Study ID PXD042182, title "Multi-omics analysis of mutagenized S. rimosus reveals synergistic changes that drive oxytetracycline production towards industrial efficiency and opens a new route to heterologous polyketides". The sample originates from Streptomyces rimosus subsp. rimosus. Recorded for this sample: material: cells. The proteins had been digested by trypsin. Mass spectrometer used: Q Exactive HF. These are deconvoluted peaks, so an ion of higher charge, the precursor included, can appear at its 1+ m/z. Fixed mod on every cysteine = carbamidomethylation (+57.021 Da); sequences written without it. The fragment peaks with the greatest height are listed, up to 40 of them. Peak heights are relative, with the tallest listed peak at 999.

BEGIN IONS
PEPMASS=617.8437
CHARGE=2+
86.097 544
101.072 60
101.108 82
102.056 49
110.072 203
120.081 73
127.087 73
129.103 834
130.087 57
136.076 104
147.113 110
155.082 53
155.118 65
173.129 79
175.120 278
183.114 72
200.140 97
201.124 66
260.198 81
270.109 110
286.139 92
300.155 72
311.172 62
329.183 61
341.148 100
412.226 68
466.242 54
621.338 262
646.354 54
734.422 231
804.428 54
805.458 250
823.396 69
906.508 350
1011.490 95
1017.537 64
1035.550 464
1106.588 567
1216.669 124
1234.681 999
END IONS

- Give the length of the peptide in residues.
  Length: 11 residues.

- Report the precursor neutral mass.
  1233.673 Da [(m/z − 1.00728) × 2].

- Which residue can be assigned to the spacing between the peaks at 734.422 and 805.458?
  Spacing 71.036 -> alanine (A), residue mass 71.037.

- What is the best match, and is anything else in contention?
    KAETALGLFER	confident

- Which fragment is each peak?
  175.120 (y1); 621.338 (y5); 311.172 (y5^2); 734.422 (y6); 805.458 (y7); 906.508 (y8); 1035.550 (y9); 1106.588 (y10); 200.140 (b2); 329.183 (b3); 1017.537 (y9-H2O); 183.114 (b2-NH3); 101.108 (a1); 1234.681 (prec); 86.097 (Imm-L/I); 102.056 (Imm-E); 120.081 (Imm-F)

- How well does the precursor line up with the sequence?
  Expected m/z 617.8431; deviation +0.9 ppm.